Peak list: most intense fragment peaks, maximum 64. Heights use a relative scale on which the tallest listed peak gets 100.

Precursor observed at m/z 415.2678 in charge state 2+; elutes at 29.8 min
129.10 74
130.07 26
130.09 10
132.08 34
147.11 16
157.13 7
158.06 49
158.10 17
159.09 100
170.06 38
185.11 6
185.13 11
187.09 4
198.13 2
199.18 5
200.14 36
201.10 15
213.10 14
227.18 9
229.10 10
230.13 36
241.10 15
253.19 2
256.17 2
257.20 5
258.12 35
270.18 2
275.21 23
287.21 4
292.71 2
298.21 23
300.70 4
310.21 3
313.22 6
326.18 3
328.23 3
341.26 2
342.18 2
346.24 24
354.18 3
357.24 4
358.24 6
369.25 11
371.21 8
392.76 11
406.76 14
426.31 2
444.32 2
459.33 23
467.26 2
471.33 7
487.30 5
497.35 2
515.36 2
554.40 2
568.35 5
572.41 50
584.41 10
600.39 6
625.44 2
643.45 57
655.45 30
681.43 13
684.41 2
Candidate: WALLAKK
Chance of being right: 99%
Modified residues: none
Elemental formula: C41H68N10O8
Theoretical neutral mass: 828.5222 Da
Share of listed intensity explained: 61%
Bonds covered: 6 of 6
Measured neutral mass: 828.521 Da
What each peak is:
mz,ion
147.11,y1
275.21,y2
346.24,y3
459.33,y4
572.41,y5
643.45,y6
258.12,b2
371.21,b3
129.10,y1-H2O
130.09,y1-NH3
257.20,y2-H2O
328.23,y3-H2O
230.13,a2
406.76,precursor-NH3++
157.13,int. AL-CO
185.13,int. AL
199.18,int. LL-CO
200.14,int. AK
227.18,int. LL
298.21,int. ALL
313.22,int. LAK
369.25,int. ALLA
159.09,immonium W

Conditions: Sample conditions: run type: standard. The fragments were produced by HCD. Sample: chemically synthesised peptides.